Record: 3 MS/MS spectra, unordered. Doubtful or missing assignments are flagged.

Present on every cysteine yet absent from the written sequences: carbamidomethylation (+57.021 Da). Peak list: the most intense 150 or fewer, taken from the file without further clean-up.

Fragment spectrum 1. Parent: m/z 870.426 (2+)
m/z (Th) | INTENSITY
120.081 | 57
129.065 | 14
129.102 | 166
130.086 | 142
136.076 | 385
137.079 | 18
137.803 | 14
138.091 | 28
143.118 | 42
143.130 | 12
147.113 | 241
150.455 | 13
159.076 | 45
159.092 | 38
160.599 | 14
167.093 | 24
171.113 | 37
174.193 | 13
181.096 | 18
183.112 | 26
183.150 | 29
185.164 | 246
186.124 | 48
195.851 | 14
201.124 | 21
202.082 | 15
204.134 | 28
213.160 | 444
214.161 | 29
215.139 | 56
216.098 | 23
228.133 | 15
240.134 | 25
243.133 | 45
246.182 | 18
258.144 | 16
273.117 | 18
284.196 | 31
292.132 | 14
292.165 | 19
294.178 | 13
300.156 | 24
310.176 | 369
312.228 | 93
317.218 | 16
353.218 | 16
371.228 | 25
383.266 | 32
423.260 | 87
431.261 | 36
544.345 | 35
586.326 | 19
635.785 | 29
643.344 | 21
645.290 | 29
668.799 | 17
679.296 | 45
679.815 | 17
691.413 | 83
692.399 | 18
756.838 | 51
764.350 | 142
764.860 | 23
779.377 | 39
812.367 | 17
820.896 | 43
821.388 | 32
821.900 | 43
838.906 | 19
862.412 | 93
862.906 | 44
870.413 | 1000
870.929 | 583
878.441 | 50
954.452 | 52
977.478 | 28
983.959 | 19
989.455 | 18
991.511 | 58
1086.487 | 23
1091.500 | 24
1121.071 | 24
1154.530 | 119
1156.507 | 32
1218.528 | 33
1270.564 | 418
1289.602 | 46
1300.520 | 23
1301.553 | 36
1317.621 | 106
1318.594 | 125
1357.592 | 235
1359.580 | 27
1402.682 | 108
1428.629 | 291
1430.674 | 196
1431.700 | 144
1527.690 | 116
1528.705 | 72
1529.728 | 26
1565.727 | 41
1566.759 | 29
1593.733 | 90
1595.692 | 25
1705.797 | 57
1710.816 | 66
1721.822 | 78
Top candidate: VLVASPSYDEAYLYK + a sodium ion in place of a proton (+21.982 Da) (site open)
Posterior probability: 0.90
Fragment annotation: 129.102 [y1-H2O], 130.086 [y1-NH3], 136.076 [immonium Y], 137.079 [immonium Y isotope], 143.118 [int(VA-CO)], 147.113 [y1], 159.076 [int(AS)], 171.113 [int(VA)], 185.164 [a2], 213.160 [b2], 214.161 [b2 isotope], 240.134 [int(VAS-H2O)], 258.144 [int(VAS)], 284.196 [int(LVA)], 292.165 [y2-H2O], 310.176 [y2], 312.228 [b3], 371.228 [int(LVAS)], 383.266 [b4], 423.260 [y3], 586.326 [y4], 635.785 [y10(2+)], 679.296 [y11(2+)], 764.350 [y13(2+)], 820.896 [y14(2+)], 954.452 [b9], 1086.487 [y8], 1154.530 [b11], 1270.564 [y10], 1357.592 [y11], 1402.682 [a13], 1428.629 [y12], 1430.674 [b13], 1527.690 [y13], 1528.705 [y13 isotope], 1593.733 [b14]

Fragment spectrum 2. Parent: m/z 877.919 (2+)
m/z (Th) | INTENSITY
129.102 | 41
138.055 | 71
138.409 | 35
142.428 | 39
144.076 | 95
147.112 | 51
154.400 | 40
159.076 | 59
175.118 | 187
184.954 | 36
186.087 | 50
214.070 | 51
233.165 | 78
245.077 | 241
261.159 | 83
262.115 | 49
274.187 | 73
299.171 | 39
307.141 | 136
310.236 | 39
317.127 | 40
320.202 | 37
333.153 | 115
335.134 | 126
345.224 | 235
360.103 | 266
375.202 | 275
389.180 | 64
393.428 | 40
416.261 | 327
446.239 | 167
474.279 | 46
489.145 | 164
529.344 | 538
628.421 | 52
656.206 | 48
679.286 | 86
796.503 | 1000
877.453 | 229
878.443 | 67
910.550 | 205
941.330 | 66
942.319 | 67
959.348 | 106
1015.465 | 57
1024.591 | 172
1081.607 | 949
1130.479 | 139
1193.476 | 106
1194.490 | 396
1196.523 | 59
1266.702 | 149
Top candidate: [Formyl]-TDDEGQGNNPAVIAAVR
Posterior probability: 0.70
Alternative assignments: T[Formyl]DDEGQGNNPAVIAAVR (prob. 0.15)
Fragment annotation under the best match: 175.118 [y1], 186.087 [int(GQ)], 245.077 [b2], 274.187 [y2], 345.224 [y3], 360.103 [b3], 416.261 [y4], 489.145 [b4], 529.344 [y5], 628.421 [y6], 656.206 [b6-H2O], 796.503 [y8], 910.550 [y9], 941.330 [b9-H2O], 942.319 [b9-NH3], 959.348 [b9], 1024.591 [y10], 1081.607 [y11], 1266.702 [y13]

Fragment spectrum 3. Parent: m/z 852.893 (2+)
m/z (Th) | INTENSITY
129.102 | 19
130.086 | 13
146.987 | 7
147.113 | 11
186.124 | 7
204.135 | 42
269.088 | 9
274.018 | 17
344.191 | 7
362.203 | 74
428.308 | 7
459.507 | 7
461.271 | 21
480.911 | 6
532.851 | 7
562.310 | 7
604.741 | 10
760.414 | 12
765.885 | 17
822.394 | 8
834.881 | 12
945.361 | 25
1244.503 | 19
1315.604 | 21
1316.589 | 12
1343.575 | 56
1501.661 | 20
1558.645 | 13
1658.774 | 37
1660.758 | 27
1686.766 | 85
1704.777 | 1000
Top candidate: QGQDSGQGKEGN[Deamidated]GKEGK
Posterior probability: 0.50
Fragment annotation: 129.102 [y1-H2O], 130.086 [y1-NH3], 147.113 [y1], 186.124 [y2-H2O], 204.135 [y2], 461.271 [y4], 1244.503 [b13], 1501.661 [b15], 1558.645 [b16], 1704.777 [parent]

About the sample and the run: The material is from Flavobacterium johnsoniae. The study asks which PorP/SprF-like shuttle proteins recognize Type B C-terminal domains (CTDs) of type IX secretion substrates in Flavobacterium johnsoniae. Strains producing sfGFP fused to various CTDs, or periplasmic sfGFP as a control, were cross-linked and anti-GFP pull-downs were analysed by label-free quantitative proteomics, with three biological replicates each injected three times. The digesting enzyme was trypsin. Instrument = Q Exactive Plus. These are deconvoluted peaks, so an ion of higher charge, the precursor included, can appear at its 1+ m/z.